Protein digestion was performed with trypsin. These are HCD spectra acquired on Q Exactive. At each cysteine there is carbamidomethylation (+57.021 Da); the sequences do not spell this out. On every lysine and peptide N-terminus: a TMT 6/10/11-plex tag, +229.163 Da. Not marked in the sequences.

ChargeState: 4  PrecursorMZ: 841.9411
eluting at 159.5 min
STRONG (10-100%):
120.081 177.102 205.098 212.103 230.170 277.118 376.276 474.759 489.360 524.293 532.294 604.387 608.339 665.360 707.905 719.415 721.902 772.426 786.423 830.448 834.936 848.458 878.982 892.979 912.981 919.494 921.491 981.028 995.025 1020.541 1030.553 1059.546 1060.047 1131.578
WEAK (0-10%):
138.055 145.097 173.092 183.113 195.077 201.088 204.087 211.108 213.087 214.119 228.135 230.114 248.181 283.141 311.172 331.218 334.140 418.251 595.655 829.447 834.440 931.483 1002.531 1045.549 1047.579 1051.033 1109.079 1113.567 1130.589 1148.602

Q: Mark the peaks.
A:
y1+	376.276
y2+	489.360
y3+	604.387
y4+	719.415
y5+	848.458
y6+	919.494
y7+	1020.541
y8+	1148.602
b1+	331.218
b2+	418.251
b3+	532.294
b6++	474.759
b7+	1047.579
b7++	524.293
b9++	608.339
b10++	665.360
b11++	721.902
b12++	786.423
b14++	892.979
b15++	921.491
b16++	995.025
b17++	1059.546
b18++	1109.079
y5-H2O+	830.448
y7-H2O+	1002.531
y8-H2O+	1130.589
y8-NH3+	1131.578
b6-NH3+	931.483
b7-NH3+	1030.553
b13-H2O++	834.440
b13-NH3++	834.936
b15-NH3++	912.981
b17-NH3++	1051.033
int. TA-CO	145.097
int. TA	173.092
int. GF-CO	177.102
int. AE	201.088
int. GF	205.098
int. NP	212.103
int. NV	214.119
int. NL	228.135
int. QT	230.114
int. FE	277.118
int. PAN	283.141
int. GFE	334.140
imm(F)	120.081
tag ion	230.170
b17++ M+1	1060.047

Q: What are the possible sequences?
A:
1. TSNPYRVPANLENVGFEVQTAEDDLK	99%

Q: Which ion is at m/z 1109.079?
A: What appears at m/z 1109.079 is b18++, namely the first 18 residues (TSNPYRVPANLENVGFEV), charge 2+.

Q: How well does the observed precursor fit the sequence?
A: Using the theoretical m/z of 841.9411, one obtains an error of 0.0 ppm.

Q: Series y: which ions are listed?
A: y1, y2, y3, y4, y5, y6, y7 and y8.